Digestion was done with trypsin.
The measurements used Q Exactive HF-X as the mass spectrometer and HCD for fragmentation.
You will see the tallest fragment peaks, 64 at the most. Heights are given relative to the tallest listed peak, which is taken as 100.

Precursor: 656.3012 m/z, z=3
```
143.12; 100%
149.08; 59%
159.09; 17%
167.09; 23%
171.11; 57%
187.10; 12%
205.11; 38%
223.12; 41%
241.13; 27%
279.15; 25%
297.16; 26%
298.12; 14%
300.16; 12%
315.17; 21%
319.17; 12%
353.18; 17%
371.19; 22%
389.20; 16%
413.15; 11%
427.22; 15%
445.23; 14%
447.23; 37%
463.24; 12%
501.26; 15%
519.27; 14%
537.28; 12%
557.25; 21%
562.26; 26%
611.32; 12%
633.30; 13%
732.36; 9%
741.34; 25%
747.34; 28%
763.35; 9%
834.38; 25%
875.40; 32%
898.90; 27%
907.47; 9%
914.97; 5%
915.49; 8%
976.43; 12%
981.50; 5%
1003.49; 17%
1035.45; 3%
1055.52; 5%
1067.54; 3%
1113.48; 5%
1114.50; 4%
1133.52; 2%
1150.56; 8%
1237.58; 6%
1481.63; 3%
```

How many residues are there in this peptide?
17 residues.

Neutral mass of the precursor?
In daltons, 1965.882, from (m/z − 1.00728) × 3.

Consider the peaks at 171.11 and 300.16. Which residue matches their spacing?
The distance between the peaks is 129.05, which fits the residue mass of glutamate (E), 129.04.

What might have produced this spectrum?
AVEWDESFKQNADQSGR 99%

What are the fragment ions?
y3 at 319.17 | y4 at 447.23 | y5 at 562.26 | y6 at 633.30 | y7 at 747.34 | y8 at 875.40 | y9 at 1003.49 | y10 at 1150.56 | y11 at 1237.58 | y13 2+ at 741.34 | y14 2+ at 834.38 | y15 2+ at 898.90 | b2 at 171.11 | b3 at 300.16 | y10-NH3 at 1133.52 | a2 at 143.12 | immonium W at 159.09

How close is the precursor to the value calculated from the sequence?
Error in ppm: 0.0 (calculated m/z 656.3012).

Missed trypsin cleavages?
Yes; the enzyme missed 1, after K9.